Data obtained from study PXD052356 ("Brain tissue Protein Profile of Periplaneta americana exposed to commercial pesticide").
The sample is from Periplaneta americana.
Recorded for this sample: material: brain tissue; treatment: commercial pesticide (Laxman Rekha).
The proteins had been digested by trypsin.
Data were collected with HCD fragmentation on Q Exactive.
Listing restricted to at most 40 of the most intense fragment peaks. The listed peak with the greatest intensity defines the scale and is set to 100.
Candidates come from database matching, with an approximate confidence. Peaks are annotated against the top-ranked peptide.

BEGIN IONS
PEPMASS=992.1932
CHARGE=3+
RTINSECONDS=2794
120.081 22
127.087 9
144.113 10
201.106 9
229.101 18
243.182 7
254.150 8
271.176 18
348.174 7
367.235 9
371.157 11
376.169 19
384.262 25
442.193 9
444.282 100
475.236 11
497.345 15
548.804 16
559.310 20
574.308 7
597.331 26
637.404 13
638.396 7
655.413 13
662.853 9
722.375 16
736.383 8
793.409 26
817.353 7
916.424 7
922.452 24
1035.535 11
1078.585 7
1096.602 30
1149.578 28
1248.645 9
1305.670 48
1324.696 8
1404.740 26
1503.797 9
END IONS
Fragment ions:
  444.282 y(4)
  559.310 y(5) +D
  722.375 y(6) +Y
  793.409 y(7) +A
  922.452 y(8) +E
  1035.535 y(9) +L
  1149.578 y(10) +N
  1248.645 y(11) +V
  1305.670 y(12) +G
  1404.740 y(13) +V
  1503.797 y(14) +V
  271.176 b(2) +(carb)-KV
  384.262 b(3) +I
  497.345 b(4) +I
  655.413 b(6) +SA
  1096.602 b(11)
  548.804 b(11)^2+
  597.331 b(12)^2+ +P
  1324.696 b(13) +M
  662.853 b(13)^2+
  736.383 b(14)^2+ +F
  254.150 b(2)-NH3
  127.087 b(2)-H2O^2+
  367.235 b(3)-NH3
  637.404 b(6)-H2O
  1078.585 b(11)-H2O
  144.113 a(1)
  243.182 a(2)
  201.106 int PM-CO
  229.101 int PM
  371.157 int PSAD
  376.169 int PMF
  442.193 int PSADA
  475.236 int PMFV
  574.308 int PMFVV
  120.081 F immonium
Peptide candidates:
1. (carb)-KVIISAPSADAPMFVVGVNLEAYDPSLK, 80%
2. K(carb)VIISAPSADAPMFVVGVNLEAYDPSLK, 10%
The fragments leave the site open.
Neutral mass: 2973.558 Da